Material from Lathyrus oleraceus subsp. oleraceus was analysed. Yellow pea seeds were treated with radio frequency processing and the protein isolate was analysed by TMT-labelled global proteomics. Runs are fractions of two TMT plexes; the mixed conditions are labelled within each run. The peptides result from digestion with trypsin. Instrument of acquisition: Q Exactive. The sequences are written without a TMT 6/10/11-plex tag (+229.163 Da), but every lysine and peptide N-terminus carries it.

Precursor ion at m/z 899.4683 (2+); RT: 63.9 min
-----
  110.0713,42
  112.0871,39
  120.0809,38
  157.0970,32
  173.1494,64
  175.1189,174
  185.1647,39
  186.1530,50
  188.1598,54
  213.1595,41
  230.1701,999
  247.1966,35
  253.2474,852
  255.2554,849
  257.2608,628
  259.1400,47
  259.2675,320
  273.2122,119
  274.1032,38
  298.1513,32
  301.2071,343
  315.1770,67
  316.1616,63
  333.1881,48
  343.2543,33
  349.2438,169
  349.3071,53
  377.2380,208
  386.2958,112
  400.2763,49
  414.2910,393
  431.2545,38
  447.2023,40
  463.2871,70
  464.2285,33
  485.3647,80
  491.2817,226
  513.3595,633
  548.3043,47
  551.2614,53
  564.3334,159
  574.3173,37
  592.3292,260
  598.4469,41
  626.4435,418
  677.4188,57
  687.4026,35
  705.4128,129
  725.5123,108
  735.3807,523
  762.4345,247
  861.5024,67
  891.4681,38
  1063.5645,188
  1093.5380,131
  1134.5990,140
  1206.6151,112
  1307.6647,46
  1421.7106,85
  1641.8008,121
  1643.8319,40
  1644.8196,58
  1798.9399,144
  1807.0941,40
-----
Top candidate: FNTIGVSDAISMGTR (99%)
Modified residues: only the fixed ones
Formula: C74[13C]4H129N20[15N]O25S
Theoretical neutral mass: 1796.9294 Da
Organism: Pisum sativum
Precursor neutral mass: 1796.922 Da
Peak labels: 175.1189 y1+ | 333.1881 y3+ | 464.2285 y4+ | 551.2614 y5+ | 735.3807 y7+ | 1093.5380 y11+ | 1206.6151 y12+ | 1307.6647 y13+ | 1421.7106 y14+ | 377.2380 b1+ | 491.2817 b2+ | 592.3292 b3+ | 705.4128 b4+ | 762.4345 b5+ | 861.5024 b6+ | 1063.5645 b8+ | 1134.5990 b9+ | 259.1400 y2-NH3+ | 315.1770 y3-H2O+ | 316.1616 y3-NH3+ | 447.2023 y4-NH3+ | 574.3173 b3-H2O+ | 687.4026 b4-H2O+ | 349.2438 a1+ | 463.2871 a2+ | 564.3334 a3+ | 677.4188 a4+ | 274.1032 SDA internal | 112.0871 imm(R-NH3) | 120.0809 imm(F) | 230.1701 intact tag